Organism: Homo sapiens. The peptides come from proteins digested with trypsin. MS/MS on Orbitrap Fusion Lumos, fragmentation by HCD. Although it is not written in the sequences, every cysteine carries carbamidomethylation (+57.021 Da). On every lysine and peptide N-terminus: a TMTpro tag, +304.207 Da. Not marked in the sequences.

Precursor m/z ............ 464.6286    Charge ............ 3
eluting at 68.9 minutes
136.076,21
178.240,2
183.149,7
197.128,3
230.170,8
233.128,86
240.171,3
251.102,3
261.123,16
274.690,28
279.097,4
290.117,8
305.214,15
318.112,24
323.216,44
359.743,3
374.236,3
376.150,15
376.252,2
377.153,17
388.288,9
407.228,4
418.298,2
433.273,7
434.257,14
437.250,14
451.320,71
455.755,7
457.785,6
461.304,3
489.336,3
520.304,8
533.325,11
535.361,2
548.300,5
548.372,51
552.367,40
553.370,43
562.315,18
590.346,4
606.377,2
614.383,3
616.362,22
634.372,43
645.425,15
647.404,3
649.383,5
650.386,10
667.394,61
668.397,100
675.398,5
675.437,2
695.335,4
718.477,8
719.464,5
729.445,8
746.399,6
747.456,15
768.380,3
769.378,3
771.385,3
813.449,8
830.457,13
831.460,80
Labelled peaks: y1 +K (451.320) | y2 +P (548.372) | y2^2+ (274.690) | y3 +P (645.425) | y3^2+ (323.216) | b1 +E (434.257) | b2 +V (533.325) | b3 +T (634.372) | b4 +I (747.456) | b3-H2O (616.362) | b4-H2O (729.445) | a3 (606.377) | a4 (719.464) | cleaved tag (305.214)
What it could be:
  EVTIPPK: confident, 99%
Modified residues: only the fixed ones
Elemental formula: C52[13C]14H112N10[15N]4O17
Monoisotopic mass: 1390.8681 Da
Precursor error: -3.0 ppm
Explained intensity: 32%
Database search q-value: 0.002
Observed mass: 1390.864 Da
Stretches of unproven order: none